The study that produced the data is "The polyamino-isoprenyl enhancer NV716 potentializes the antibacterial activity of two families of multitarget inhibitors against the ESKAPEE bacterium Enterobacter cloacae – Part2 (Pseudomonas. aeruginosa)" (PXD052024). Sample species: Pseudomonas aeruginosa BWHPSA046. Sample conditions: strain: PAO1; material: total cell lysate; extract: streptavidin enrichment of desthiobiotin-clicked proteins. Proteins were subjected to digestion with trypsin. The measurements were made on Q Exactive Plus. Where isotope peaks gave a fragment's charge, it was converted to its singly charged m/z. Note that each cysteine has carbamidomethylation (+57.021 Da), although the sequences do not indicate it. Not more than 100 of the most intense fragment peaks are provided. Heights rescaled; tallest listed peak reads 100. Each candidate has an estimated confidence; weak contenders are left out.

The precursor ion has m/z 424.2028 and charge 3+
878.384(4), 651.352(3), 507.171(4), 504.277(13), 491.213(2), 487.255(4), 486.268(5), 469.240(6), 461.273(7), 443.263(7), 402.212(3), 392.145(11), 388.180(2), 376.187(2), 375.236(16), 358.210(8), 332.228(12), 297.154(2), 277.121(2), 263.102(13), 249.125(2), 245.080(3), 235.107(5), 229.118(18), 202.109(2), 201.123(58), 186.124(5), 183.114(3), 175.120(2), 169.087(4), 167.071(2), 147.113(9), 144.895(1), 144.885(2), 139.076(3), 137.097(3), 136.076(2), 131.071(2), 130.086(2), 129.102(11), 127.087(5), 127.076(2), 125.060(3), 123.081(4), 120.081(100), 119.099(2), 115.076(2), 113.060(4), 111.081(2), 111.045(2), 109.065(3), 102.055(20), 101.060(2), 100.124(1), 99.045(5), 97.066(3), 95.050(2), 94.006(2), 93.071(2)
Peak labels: 147.113 y(1); 375.236 y(3); 504.277 y(4); 651.352 y(5); 229.118 b(2); 376.187 b(3); 491.213 b(4); 129.102 y(1)-18; 130.086 y(1)-17; 358.210 y(3)-17; 486.268 y(4)-18; 487.255 y(4)-17; 878.384 y(7)-17; 201.123 a(2); 235.107 FD-28 internal; 249.125 EF-28 internal; 263.102 FD internal; 277.121 EF internal; 392.145 FDE internal; 102.055 Imm-E; 120.081 Imm-F
Possible sequences: {"DLFDEFEGK[+43.0058]K": "very likely"}
Modified residues: carbamylation on K9
Monoisotopic mass: 1269.5877 Da
Share of listed intensity explained: 72%
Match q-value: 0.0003
Measured neutral mass: 1269.587 Da